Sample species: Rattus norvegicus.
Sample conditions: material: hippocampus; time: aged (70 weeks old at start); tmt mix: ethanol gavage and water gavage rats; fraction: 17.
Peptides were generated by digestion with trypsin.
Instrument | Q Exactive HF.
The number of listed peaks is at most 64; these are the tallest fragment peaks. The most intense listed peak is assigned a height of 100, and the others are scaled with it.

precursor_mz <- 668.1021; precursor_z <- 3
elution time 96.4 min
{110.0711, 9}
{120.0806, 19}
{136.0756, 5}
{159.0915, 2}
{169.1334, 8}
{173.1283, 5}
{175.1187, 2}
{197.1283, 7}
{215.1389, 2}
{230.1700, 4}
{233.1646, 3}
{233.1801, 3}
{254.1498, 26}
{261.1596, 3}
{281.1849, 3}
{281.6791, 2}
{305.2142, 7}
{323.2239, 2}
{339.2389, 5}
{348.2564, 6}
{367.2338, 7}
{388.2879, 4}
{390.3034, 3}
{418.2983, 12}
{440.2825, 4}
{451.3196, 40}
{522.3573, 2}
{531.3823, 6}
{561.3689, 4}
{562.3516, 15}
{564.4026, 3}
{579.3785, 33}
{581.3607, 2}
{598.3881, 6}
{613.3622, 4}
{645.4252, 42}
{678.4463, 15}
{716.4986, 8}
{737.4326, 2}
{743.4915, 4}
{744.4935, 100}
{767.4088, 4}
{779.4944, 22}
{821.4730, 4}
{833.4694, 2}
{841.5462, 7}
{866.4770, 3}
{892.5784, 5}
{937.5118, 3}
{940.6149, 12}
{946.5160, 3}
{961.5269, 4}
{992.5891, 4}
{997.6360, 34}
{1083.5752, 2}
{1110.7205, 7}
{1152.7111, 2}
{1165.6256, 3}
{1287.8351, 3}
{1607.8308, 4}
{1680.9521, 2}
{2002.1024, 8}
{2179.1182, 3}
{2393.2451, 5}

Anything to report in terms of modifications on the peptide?
Yes, it bears a TMTpro tag on the N-terminus and a TMTpro tag on K13.

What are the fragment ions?
ion	m/z
y1 +K(+304.21)	451.32
y2 +Q	579.38
y3 +V	678.45
y4 +T	779.49
y5 +L	892.58
b1 +(+304.21)-I	418.30
b2 +L	531.38
b3 +N	645.43
b4 +V	744.49
b5 +P	841.55
b6 +V	940.61
b7 +G	997.64
b8 +L	1110.72
y2-H2O	561.37
y2-NH3	562.35
y2-NH3^2+	281.68
a1	390.30
a4	716.50
VP-CO internal	169.13
VP internal	197.13
LT internal	215.14
PVG internal	254.15
PVGL internal	367.23
whole tag	305.21

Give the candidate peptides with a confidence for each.
(+304.21)-ILNVPVGLLTVQK(+304.21), high

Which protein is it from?
Dedicator of cyto-kinesis 1 (Dock1, A0ABK0LYE1), residues 846 to 858; number of other genes with the same peptide: 1.

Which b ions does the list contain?
b1, b2, b3, b4, b5, b6, b7 and b8.

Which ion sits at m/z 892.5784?
m/z 892.5784 = y5; the last 5 residues (LTVQK), charge 1+.

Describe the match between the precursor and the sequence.
theoretical_mz=668.1022; error=-0.1 ppm.